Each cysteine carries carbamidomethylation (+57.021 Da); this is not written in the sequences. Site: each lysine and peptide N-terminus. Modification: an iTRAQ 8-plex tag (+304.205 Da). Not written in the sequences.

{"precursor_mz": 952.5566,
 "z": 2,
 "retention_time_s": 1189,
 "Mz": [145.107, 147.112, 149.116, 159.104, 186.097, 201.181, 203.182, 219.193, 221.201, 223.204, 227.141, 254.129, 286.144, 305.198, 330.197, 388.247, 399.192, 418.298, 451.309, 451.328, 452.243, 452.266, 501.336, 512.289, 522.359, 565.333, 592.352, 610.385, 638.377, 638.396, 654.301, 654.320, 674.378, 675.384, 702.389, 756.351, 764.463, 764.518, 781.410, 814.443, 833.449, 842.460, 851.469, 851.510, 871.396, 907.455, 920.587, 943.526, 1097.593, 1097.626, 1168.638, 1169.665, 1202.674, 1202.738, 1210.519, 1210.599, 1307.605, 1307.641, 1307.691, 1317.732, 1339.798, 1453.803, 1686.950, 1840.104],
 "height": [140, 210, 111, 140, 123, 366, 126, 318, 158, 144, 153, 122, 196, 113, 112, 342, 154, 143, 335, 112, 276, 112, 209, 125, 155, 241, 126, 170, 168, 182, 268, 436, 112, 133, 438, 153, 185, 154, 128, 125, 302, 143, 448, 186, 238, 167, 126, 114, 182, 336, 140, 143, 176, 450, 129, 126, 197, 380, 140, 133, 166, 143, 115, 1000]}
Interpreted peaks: 451.309 -> y1, 522.359 -> y2, 1202.738 -> y8, 1339.798 -> y9, 452.243 -> b1, 565.333 -> b2, 702.389 -> b3, 1453.803 -> b10, 501.336 -> b2-CH4SO, 638.396 -> b3-CH4SO
Best match: M[Oxidation]IHPIIDELAK - 0.95
Modifications: oxidation on M1 | Molecular formula: C72[13C]14H146N20[15N]2O23S | Mass error: -4.0 ppm | Share of listed intensity explained: 20%

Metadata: Sample species: Arachis hypogaea. Sample details: run type: fraction series; material: shell; extract: high-pH reversed-phase peptide fraction; itraq channels: mixed treatment conditions. Enzymatic digestion was performed using trypsin. For these measurements the instrument was TripleTOF 5600.